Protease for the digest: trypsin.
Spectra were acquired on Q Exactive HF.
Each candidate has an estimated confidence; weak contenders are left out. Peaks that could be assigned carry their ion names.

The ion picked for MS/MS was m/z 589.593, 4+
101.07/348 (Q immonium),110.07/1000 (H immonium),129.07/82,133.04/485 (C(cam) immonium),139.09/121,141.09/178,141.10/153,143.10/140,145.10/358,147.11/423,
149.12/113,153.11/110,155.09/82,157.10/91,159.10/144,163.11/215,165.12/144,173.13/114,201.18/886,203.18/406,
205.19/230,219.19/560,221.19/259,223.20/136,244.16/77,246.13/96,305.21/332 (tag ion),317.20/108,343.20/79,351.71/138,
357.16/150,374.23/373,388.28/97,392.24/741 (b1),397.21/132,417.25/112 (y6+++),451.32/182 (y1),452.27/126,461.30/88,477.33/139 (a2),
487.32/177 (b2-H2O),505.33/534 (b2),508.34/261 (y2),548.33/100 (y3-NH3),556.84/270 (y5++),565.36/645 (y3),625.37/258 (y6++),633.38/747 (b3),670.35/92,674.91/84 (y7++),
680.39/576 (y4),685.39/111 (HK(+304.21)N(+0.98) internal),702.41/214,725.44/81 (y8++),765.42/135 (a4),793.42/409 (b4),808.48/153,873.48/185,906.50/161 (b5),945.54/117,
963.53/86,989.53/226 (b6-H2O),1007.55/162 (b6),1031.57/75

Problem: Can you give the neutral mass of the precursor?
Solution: Taking the proton mass 1.00728 off the m/z and then multiplying by 4 gives 2354.343 Da.

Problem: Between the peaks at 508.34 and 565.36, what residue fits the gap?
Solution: The gap equals 57.02 and corresponds to glycine (G), which has a residue mass of 57.02.

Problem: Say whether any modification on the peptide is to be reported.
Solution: Yes, the peptide bears an iTRAQ 8-plex tag on the N-terminus, carbamidomethylation on C4, an iTRAQ 8-plex tag on K9, deamidation on N10 and an iTRAQ 8-plex tag on K13.

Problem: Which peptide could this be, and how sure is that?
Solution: (+304.21)-SIQC(+57.02)LTVHK(+304.21)N(+0.98)GGK(+304.21) (0.99)

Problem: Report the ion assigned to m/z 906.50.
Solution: Ion: b5. m/z: 906.50. Corresponds to the first 5 residues (SIQCL), charge 1+.

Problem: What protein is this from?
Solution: WD repeat-containing protein 1 (WDR1, A0A452G069), residues 322 to 334 (shared; other genes: 1).